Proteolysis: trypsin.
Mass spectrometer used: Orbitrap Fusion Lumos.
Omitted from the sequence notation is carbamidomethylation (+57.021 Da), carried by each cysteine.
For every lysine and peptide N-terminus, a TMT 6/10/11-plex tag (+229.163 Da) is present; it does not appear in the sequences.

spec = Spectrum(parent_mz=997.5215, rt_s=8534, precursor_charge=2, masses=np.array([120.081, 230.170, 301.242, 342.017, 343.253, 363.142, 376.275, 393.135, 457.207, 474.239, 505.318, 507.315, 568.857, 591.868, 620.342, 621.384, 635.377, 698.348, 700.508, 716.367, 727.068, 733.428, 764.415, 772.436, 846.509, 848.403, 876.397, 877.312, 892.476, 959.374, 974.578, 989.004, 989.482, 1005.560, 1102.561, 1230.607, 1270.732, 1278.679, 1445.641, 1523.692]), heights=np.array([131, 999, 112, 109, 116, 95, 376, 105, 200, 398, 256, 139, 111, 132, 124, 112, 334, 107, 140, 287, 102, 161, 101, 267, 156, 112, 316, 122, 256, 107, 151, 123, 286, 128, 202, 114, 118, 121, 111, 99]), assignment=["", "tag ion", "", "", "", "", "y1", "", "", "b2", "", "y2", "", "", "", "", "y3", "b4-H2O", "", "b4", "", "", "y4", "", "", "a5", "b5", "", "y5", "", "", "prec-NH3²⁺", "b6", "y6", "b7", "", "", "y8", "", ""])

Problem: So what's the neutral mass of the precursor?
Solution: Applying (m/z − 1.00728) × 2 yields 1993.028 Da.

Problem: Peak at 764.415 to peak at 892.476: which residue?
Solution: The difference is 128.061, which corresponds to glutamine (Q), residue mass 128.059.

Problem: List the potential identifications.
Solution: EDLECLIQEQMK
Match confidence: 99%